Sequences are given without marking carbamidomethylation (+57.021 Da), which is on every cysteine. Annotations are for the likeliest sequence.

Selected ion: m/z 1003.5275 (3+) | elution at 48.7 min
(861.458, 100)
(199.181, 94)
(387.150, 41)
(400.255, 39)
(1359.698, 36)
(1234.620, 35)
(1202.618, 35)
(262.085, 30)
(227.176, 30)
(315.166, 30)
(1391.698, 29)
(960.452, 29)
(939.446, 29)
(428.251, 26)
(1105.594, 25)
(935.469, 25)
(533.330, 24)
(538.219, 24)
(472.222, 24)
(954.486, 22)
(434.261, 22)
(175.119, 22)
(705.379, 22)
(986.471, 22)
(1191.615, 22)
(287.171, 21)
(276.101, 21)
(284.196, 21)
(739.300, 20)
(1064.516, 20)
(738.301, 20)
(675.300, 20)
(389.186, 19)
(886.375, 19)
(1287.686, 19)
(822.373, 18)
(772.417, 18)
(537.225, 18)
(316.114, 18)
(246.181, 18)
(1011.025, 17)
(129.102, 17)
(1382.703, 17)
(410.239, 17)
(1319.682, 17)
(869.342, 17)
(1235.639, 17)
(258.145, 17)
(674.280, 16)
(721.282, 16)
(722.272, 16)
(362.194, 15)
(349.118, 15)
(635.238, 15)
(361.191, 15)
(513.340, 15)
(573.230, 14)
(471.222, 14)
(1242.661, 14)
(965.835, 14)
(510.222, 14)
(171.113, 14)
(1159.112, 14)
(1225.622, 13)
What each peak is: 246.181: y2+ +VK; 434.261: y4+ +TS; 533.330: y5+ +V; 705.379: y7+ +GD; 935.469: y9+ +TE; 1064.516: y10+ +E; 954.486: y17++; 1011.025: y18++ +L; 1234.620: y23++; 1319.682: y25++ +GI; 1391.698: y27++ +GS; 965.835: y28+++ +L; 227.176: b2+ +IL; 284.196: b3+ +G; 428.251: b5+ +SG; 129.102: y1-H2O+; 1202.618: y23-CH4SO++; 1225.622: y23-H2O++; 1359.698: y27-CH4SO++; 1382.703: y27-H2O++; 410.239: b5-H2O+; 199.181: a2+; 400.255: a5+; 258.145: int(LGS); 315.166: int(LGSG)
Candidates:
1) ILGSGISSSSVLHGM(ox)VFKKETEGDVTSVK | probable, 90%
Elemental formula: C130H218N34O45S; Error: +2.3 ppm; Share of listed intensity explained: 44%; Bonds covered: 14 of 28; Protein: T-complex protein 1 subunit theta (CCT8, P50990); Protein positions: 207-235; Organism: Homo sapiens; Precursor neutral mass: 3007.561 Da; Order not fixed by the main ion series: S7-V11, H13-K19, T21-E22, G23-D24, T26-S27, V28-K29

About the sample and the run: organism=Homo sapiens. Sample details: clinical group: histologically normal; time: fetal; material: ovary; extract: basic reversed-phase peptide fractionation; method: basic reversed-phase fractionation, LTQ Orbitrap Elite; fraction: 02. Digestion enzyme: trypsin. Frag. method: HCD.